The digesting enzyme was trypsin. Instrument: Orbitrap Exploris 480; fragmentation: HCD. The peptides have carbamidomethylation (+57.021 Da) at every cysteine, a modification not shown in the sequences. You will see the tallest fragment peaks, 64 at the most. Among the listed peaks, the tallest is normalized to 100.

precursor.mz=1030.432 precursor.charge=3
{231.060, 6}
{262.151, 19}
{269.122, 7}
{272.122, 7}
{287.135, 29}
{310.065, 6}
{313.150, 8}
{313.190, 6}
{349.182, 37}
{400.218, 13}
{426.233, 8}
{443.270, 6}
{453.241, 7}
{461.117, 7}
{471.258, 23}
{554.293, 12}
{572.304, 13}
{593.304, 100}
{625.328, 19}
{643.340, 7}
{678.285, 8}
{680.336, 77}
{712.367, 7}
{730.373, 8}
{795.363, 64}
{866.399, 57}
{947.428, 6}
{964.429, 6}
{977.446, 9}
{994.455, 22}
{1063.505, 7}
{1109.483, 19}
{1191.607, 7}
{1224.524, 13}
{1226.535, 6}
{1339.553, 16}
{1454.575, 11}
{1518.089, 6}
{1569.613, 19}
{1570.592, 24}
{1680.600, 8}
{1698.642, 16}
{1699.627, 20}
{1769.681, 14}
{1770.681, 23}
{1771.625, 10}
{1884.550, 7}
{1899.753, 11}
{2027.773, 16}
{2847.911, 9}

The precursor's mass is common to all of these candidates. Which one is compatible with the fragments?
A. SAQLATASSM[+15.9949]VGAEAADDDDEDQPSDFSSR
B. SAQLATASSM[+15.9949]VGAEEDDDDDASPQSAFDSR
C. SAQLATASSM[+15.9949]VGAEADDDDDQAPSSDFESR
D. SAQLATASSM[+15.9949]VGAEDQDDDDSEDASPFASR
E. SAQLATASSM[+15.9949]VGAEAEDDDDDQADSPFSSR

The answer is E.

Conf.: firm
Peak identities: 231.060 DD internal, 262.151 y2, 269.122 b3-H2O, 272.122 AEA internal, 287.135 b3, 349.182 y3, 400.218 b4, 453.241 b5-H2O, 461.117 DDDD internal, 471.258 b5, 554.293 b6-H2O, 572.304 b6, 593.304 y5, 625.328 b7-H2O, 643.340 b7, 680.336 y6, 712.367 b8-H2O, 730.373 b8, 795.363 y7, 866.399 y8, 947.428 b10-NH3, 964.429 b10, 977.446 y9-NH3, 994.455 y9, 1063.505 b11, 1109.483 y10, 1224.524 y11, 1339.553 y12, 1454.575 y13, 1569.613 y14, 1680.600 y15-H2O, 1698.642 y15, 1769.681 y16, 1770.681 y16 13C